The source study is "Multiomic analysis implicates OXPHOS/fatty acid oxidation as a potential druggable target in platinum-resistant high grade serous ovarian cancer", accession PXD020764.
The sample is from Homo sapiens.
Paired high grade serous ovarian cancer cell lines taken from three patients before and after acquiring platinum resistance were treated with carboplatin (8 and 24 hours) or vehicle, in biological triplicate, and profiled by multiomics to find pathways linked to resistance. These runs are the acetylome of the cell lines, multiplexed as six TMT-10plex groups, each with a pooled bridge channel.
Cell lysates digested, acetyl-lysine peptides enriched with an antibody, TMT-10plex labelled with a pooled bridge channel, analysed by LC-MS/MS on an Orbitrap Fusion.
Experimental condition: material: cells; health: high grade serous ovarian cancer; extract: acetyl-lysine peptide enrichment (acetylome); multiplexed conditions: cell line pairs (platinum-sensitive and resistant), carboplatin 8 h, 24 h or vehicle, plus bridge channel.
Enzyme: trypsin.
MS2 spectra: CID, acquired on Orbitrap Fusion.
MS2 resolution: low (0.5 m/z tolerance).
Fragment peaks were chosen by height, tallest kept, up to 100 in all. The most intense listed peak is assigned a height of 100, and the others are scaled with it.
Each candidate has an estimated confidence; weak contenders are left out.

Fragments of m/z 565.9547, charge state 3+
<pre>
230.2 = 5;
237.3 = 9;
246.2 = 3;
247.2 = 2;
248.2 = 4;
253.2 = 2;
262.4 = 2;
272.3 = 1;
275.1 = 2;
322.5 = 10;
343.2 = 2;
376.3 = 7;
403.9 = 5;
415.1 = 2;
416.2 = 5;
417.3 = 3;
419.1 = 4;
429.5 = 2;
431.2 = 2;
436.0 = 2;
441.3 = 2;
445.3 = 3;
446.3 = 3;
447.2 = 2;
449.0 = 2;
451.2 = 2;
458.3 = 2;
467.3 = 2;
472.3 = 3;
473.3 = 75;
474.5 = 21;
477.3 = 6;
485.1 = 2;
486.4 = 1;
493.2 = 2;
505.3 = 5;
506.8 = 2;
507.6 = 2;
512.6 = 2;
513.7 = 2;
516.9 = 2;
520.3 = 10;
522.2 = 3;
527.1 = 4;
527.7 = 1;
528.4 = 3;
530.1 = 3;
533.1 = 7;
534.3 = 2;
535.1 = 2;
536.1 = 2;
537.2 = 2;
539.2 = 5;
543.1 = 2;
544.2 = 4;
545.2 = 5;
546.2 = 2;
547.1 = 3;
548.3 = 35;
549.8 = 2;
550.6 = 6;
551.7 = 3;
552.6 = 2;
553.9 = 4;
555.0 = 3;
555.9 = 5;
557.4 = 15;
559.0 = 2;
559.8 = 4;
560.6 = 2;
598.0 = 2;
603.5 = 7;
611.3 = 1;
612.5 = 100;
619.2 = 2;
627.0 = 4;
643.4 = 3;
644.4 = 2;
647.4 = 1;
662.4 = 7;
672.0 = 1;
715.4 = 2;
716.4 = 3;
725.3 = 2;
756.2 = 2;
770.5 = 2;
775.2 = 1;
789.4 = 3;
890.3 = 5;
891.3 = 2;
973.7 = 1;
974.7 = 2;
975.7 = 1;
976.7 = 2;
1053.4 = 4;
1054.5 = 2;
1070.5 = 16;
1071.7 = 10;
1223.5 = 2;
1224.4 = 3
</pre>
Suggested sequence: [TMT6plex]-DEDDADYK[Acetyl]PK[TMT6plex]
Conf.: 0.99
Could also be: none
Modified residues: a TMT 6/10/11-plex tag on the N-terminus, acetylation on K8 and a TMT 6/10/11-plex tag on K10; Molecular formula: C68[13C]8H116N14[15N]2O27; Explained intensity: 44%; Bond coverage: 4 of 9; Protein's organism: Homo sapiens; Measured neutral mass: 1694.842 Da; Order taken from the database: D1-D6
Fragment ions: 376.3 -> y1, 473.3 -> y2, 237.3 -> y2^2, 643.4 -> y3, 322.5 -> y3^2, 890.3 -> b6, 1053.4 -> b7, 1223.5 -> b8, 612.5 -> b8^2, 474.5 -> y2 13C, 891.3 -> b6 13C, 1054.5 -> b7 13C